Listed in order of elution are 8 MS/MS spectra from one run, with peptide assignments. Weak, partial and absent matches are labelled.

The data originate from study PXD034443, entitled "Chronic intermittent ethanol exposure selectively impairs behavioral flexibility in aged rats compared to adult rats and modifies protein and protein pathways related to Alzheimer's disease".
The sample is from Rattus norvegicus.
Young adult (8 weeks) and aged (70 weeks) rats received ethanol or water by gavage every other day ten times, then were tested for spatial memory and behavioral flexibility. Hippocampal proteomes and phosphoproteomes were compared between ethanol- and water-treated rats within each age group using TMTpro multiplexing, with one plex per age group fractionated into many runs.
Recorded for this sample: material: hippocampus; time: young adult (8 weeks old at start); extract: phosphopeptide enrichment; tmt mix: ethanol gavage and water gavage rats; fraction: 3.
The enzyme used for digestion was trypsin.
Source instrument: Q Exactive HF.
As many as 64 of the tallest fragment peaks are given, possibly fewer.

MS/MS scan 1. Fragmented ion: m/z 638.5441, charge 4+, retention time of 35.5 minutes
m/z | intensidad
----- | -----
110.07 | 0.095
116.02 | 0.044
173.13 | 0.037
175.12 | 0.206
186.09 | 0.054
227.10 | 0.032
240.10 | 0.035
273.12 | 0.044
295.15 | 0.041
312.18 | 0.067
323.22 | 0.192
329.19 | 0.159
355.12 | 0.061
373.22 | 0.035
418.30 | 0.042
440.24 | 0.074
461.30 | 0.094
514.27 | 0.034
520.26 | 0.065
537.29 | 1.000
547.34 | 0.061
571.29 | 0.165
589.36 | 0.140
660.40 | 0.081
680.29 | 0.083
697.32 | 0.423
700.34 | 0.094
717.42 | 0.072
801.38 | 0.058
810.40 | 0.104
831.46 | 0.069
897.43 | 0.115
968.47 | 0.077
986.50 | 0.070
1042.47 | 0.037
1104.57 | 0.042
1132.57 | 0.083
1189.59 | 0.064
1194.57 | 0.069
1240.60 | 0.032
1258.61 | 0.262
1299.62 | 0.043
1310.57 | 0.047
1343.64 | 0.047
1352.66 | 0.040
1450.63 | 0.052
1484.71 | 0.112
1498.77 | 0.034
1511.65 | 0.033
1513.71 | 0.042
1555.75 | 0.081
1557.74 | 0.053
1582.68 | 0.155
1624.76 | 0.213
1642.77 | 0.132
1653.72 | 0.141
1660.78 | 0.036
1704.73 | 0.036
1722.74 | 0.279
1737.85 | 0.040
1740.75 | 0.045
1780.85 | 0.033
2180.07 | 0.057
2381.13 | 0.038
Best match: [+304.2071]-AGGSPASYHGS[+79.9663]PEASLC[+57.0215]PQHR isolated at M+1 (95%)
Peak labels: 175.12 (y1 +R) | 312.18 (y2 +H) | 440.24 (y3 +Q) | 537.29 (y4 +P) | 697.32 (y5 +C[+57.0215]) | 810.40 (y6 +L) | 897.43 (y7 +S) | 968.47 (y8 +A) | 1194.57 (y10 +PE) | 1132.57 (b9) | 1189.59 (b10 +G) | 1582.68 (b13 +S[+79.9663]PE) | 1653.72 (b14 +A) | 1740.75 (b15 +S) | 295.15 (y2-17) | 520.26 (y4-17) | 680.29 (y5-17) | 1258.61 (b11-98) | 1484.71 (b13-98) | 1555.75 (b14-98) | 1642.77 (b15-98) | 1722.74 (b15-18) | 1104.57 (a9) | 227.10 (internal PE) | 110.07 (imm H)

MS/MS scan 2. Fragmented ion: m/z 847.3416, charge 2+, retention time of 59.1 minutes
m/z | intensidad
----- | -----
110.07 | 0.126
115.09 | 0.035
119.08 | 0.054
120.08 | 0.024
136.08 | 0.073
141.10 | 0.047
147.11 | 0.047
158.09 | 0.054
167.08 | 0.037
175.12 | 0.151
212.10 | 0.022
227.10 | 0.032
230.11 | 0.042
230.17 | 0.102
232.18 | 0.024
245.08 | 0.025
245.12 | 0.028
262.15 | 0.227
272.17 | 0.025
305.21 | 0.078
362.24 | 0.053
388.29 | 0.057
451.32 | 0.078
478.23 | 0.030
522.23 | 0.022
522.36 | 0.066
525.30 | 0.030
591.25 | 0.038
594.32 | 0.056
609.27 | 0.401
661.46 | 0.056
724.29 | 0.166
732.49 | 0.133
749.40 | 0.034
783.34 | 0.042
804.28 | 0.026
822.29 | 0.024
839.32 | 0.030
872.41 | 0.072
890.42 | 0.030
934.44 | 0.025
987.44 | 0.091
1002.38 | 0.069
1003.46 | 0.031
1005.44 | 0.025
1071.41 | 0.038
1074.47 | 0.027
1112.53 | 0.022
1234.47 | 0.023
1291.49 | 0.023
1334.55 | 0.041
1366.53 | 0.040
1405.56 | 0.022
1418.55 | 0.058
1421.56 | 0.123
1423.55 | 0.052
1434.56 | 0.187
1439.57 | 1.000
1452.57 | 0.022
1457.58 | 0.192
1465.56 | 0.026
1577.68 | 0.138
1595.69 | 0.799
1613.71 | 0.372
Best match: [+304.2071]-GYS[+79.9663]YDDSMESR (99%)
Peak labels: 175.12 (y1 +R) | 262.15 (y2 +S) | 522.23 (y4 +ME) | 609.27 (y5 +S) | 724.29 (y6 +D) | 839.32 (y7 +D) | 1002.38 (y8 +Y) | 362.24 (b1 +[+304.2071]-G) | 525.30 (b2 +Y) | 158.09 (y1-17) | 245.12 (y2-17) | 591.25 (y5-18) | 822.29 (y7-17) | 1071.41 (y9-98) | 1234.47 (y10-98) | 594.32 (b3-98) | 872.41 (b5-98) | 987.44 (b6-98) | 1074.47 (b7-98) | 1334.55 (b9-98) | 136.08 (imm Y) | 305.21 (whole tag)

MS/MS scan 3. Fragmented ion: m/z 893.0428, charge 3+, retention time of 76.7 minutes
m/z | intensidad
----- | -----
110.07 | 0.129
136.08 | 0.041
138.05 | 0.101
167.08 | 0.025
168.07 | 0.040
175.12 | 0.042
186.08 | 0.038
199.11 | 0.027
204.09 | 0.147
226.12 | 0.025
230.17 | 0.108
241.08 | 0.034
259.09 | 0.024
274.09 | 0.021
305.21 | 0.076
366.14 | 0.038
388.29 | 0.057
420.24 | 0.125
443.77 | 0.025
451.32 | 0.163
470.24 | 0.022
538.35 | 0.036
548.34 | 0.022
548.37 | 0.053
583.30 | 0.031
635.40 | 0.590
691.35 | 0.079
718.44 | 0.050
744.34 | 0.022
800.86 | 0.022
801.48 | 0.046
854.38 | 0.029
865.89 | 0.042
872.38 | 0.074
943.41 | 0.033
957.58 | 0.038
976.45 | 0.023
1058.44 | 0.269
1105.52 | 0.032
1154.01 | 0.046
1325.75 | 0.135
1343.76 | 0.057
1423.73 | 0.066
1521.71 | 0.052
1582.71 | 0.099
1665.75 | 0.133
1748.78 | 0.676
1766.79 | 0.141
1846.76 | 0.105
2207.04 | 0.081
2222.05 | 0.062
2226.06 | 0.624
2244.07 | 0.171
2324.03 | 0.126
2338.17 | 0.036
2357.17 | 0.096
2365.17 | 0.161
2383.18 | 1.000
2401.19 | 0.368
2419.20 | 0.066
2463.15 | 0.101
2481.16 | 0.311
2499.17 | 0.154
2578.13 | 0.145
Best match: [+304.2071]-DYC[+57.0215]EADGLS[+79.9663]ERT[+79.9663]T[+79.9663]PSK[+304.2071] (90%)
Peak labels: 451.32 (y1 +K[+304.2071]) | 538.35 (y2 +S) | 635.40 (y3 +P) | 420.24 (b1 +[+304.2071]-D) | 583.30 (b2 +Y) | 872.38 (b4 +C[+57.0215]E) | 943.41 (b5 +A) | 1058.44 (b6 +D) | 718.44 (y4-98) | 1521.71 (y10-98) | 1582.71 (b11-98) | 136.08 (imm Y) | 305.21 (whole tag)

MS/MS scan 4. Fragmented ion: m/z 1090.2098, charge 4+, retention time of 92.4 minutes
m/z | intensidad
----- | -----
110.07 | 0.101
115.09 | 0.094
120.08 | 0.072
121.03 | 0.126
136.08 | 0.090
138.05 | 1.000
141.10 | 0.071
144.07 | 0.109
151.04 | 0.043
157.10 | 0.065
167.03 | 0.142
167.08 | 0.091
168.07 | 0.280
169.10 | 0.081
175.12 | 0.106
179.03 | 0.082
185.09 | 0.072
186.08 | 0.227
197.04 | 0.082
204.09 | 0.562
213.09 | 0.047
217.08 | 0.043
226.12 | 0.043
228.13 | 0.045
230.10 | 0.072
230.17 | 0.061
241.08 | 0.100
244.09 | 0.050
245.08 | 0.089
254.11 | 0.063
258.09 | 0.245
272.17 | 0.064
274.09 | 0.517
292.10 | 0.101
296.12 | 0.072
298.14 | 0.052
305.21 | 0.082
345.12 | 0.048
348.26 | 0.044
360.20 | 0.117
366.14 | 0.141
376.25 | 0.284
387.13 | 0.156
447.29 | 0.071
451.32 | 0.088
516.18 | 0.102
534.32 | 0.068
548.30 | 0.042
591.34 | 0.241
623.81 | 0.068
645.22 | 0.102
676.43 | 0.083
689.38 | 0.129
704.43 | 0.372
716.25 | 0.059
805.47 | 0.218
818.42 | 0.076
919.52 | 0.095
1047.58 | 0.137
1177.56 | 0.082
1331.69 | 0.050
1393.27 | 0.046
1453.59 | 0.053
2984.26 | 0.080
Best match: [+304.2071]-AASGITNQM[+15.9949]SIDELSPC[+57.0215]EEEAPS[+79.9663]SPAEDEHNQN[+0.9840]GNLD (65%) / [+304.2071]-AASGITNQM[+15.9949]SIDELSPC[+57.0215]EEEAPS[+79.9663]SPAEDEHN[+0.9840]QNGNLD (10%) / [+304.2071]-AASGITNQM[+15.9949]SIDELSPC[+57.0215]EEEAPS[+79.9663]SPAEDEHNQNGN[+0.9840]LD (10%)
Peak labels for the leading candidate: 1453.59 (y13) | 376.25 (b1 +[+304.2071]-A) | 447.29 (b2 +A) | 534.32 (b3 +S) | 591.34 (b4 +G) | 704.43 (b5 +I) | 805.47 (b6 +T) | 919.52 (b7 +N) | 1047.58 (b8 +Q) | 348.26 (a1) | 676.43 (a5) | 298.14 (internal EAP) | 345.12 (internal SPC[+57.0215]) | 387.13 (internal PC[+57.0215]E) | 516.18 (internal PC[+57.0215]EE) | 645.22 (internal PC[+57.0215]EEE) | 716.25 (internal PC[+57.0215]EEEA) | 110.07 (imm H) | 305.21 (whole tag)

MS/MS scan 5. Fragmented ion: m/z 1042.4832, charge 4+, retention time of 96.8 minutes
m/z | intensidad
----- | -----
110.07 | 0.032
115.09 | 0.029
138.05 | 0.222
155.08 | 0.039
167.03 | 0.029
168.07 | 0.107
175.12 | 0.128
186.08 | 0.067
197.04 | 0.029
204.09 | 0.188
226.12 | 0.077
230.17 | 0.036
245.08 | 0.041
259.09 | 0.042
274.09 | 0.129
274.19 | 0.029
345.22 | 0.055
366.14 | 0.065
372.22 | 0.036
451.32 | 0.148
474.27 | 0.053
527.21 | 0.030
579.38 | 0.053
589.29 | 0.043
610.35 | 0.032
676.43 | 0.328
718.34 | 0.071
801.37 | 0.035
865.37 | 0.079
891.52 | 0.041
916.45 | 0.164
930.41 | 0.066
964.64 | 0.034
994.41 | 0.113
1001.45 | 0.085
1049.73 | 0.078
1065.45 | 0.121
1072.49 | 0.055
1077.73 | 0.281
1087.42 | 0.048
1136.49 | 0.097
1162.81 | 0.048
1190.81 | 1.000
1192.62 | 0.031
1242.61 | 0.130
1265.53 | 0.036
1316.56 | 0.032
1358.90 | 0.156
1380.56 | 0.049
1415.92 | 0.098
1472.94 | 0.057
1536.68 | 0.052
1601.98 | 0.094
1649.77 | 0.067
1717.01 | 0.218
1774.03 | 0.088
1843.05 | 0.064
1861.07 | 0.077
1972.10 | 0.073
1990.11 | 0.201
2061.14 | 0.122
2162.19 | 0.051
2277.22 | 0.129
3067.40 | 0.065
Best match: [+304.2071]-K[+304.2071]LGGLLPAGGEN[+0.9840]GS[+79.9663]EATDVSDEDEAAEM[+15.9949]EDEAVR (90%)
Peak labels: 175.12 (y1 +R) | 274.19 (y2 +V) | 345.22 (y3 +A) | 474.27 (y4 +E) | 589.29 (y5 +D) | 718.34 (y6 +E) | 865.37 (y7 +M[+15.9949]) | 994.41 (y8 +E) | 1065.45 (y9 +A) | 1136.49 (y10 +A) | 1265.53 (y11 +E) | 1380.56 (y12 +D) | 964.64 (b4) | 1077.73 (b5 +L) | 1190.81 (b6 +L) | 1358.90 (b8 +PA) | 1415.92 (b9 +G) | 1472.94 (b10 +G) | 1601.98 (b11 +E) | 1717.01 (b12 +N[+0.9840]) | 1774.03 (b13 +G) | 801.37 (y7-64) | 930.41 (y8-64) | 1001.45 (y9-64) | 1072.49 (y10-64) | 1316.56 (y12-64) | 1843.05 (b14-98) | 1972.10 (b15-98) | 1049.73 (a5) | 1162.81 (a6) | 226.12 (internal PAG) | 245.08 (internal EN[+0.9840]) | 527.21 (internal PAGGEN[+0.9840])

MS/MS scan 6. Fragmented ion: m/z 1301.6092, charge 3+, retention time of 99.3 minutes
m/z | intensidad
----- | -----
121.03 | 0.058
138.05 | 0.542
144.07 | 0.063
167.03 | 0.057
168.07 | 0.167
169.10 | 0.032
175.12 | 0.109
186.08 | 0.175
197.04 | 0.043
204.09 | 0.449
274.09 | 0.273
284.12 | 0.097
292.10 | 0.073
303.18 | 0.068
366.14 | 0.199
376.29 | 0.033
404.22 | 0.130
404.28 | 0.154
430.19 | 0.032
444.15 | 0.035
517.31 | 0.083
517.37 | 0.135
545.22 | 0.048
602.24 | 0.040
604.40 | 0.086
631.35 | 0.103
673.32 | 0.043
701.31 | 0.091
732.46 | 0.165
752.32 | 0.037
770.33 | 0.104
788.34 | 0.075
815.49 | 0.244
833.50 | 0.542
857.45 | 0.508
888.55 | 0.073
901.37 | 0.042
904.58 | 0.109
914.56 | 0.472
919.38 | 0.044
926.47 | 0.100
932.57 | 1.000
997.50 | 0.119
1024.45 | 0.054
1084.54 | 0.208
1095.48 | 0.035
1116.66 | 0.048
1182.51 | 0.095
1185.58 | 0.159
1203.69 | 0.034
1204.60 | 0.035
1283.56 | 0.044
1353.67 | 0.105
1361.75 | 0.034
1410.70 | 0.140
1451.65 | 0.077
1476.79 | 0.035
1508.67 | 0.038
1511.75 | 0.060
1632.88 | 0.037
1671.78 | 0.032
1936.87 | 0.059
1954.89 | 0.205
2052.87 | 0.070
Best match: [+304.2071]-VLSQTVPSSGTN[+0.9840]GVSMPADC[+57.0215]TGPATSAS[+79.9663]PENLTQR (90%)
Peak labels: 175.12 (y1 +R) | 303.18 (y2 +Q) | 404.22 (y3 +T) | 517.31 (y4 +L) | 631.35 (y5 +N) | 857.45 (y7 +PE) | 1024.45 (y8 +S[+79.9663]) | 1095.48 (y9 +A) | 1182.51 (y10 +S) | 1283.56 (y11 +T) | 1451.65 (y13 +PA) | 1508.67 (y14 +G) | 2052.87 (y19) | 404.28 (b1 +[+304.2071]-V) | 517.37 (b2 +L) | 604.40 (b3 +S) | 732.46 (b4 +Q) | 833.50 (b5 +T) | 932.57 (b6 +V) | 1116.66 (b8 +PS) | 1203.69 (b9 +S) | 1361.75 (b11 +GT) | 1476.79 (b12 +N[+0.9840]) | 1632.88 (b14 +GV) | 926.47 (y8-98) | 997.50 (y9-98) | 1084.54 (y10-98) | 1185.58 (y11-98) | 1353.67 (y13-98) | 1410.70 (y14-98) | 1511.75 (y15-98) | 1671.78 (y16-98) | 1954.89 (y19-98) | 815.49 (b5-18) | 914.56 (b6-18) | 376.29 (a1) | 904.58 (a6) | 169.10 (internal PA) | 284.12 (internal PAD) | 430.19 (internal PSSGT) | 444.15 (internal PADC[+57.0215])

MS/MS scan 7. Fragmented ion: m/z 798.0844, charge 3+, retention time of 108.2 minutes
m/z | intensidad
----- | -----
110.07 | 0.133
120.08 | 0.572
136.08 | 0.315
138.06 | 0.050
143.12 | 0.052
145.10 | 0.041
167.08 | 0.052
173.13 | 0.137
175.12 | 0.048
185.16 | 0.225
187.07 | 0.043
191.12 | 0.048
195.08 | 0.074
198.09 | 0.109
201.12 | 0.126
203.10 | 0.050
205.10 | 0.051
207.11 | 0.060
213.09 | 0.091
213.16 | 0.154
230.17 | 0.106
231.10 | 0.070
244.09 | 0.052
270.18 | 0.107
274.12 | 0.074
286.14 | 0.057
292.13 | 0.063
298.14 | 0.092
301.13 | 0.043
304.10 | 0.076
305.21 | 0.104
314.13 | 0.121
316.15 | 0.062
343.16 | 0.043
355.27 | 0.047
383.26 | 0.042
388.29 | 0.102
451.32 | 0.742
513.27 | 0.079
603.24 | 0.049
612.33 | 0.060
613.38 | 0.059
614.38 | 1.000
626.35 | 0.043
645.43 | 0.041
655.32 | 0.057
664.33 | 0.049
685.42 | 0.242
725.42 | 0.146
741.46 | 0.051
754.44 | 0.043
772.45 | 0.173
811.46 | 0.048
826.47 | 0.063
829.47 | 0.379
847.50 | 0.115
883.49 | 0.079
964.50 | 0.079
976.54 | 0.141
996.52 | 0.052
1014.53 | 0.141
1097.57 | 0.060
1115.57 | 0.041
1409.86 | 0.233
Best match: IVGLDQVTGMTETAFGSAYK[+304.2071] (99%)
Peak labels: 451.32 (y1 +K[+304.2071]) | 614.38 (y2 +Y) | 685.42 (y3 +A) | 772.45 (y4 +S) | 829.47 (y5 +G) | 976.54 (y6 +F) | 213.16 (b2 +IV) | 270.18 (b3 +G) | 383.26 (b4 +L) | 626.35 (b6 +DQ) | 725.42 (b7 +V) | 826.47 (b8 +T) | 883.49 (b9 +G) | 1014.53 (b10 +M) | 1115.57 (b11 +T) | 754.44 (y4-18) | 811.46 (y5-18) | 996.52 (b10-18) | 1097.57 (b11-18) | 185.16 (a2) | 355.27 (a4) | 173.13 (internal VT-28) | 201.12 (internal VT) | 203.10 (internal TE-28) | 205.10 (internal FG) | 213.09 (internal TE-18) | 231.10 (internal TE) | 244.09 (internal DQ) | 274.12 (internal FGS-18) | 286.14 (internal GLD) | 292.13 (internal FGS) | 343.16 (internal DQV) | 120.08 (imm F) | 136.08 (imm Y) | 305.21 (whole tag)

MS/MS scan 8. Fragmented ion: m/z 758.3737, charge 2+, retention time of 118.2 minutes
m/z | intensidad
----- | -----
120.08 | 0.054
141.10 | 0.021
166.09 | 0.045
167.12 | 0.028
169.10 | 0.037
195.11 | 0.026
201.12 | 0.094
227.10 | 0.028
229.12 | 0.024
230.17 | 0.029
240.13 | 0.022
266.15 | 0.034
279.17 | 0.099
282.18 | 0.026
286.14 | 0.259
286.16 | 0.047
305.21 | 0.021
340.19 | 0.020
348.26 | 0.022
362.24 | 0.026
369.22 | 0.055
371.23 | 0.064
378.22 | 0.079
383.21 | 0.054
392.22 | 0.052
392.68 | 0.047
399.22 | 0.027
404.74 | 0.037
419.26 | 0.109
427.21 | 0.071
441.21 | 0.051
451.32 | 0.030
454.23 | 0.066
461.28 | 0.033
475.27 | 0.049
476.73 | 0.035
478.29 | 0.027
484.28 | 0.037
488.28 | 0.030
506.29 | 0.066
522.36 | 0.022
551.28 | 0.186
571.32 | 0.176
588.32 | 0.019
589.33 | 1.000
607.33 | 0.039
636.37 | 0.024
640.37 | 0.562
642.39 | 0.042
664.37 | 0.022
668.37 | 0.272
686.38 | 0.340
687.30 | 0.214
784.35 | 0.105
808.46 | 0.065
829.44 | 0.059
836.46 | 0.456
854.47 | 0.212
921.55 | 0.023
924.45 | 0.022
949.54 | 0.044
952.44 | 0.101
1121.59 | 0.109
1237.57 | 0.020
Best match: [+304.2071]-GGST[+79.9663]PPALGDLF (95%)
Peak labels: 166.09 (y1 +F) | 279.17 (y2 +L) | 829.44 (y8) | 362.24 (b1 +[+304.2071]-G) | 419.26 (b2 +G) | 506.29 (b3 +S) | 687.30 (b4 +T[+79.9663]) | 784.35 (b5 +P) | 952.44 (b7 +PA) | 1237.57 (b10 +LGD) | 488.28 (b3-18) | 589.33 (b4-98) | 686.38 (b5-98) | 854.47 (b7-98) | 478.29 (a3) | 924.45 (a7) | 141.10 (internal PA-28) | 167.12 (internal PP-28) | 169.10 (internal PA) | 195.11 (internal PP) | 201.12 (internal DL-28) | 229.12 (internal DL) | 266.15 (internal PPA) | 282.18 (internal PAL) | 286.14 (internal LGD) | 399.22 (internal LGDL) | 454.23 (internal PALGD) | 551.28 (internal PPALGD) | 120.08 (imm F) | 305.21 (whole tag)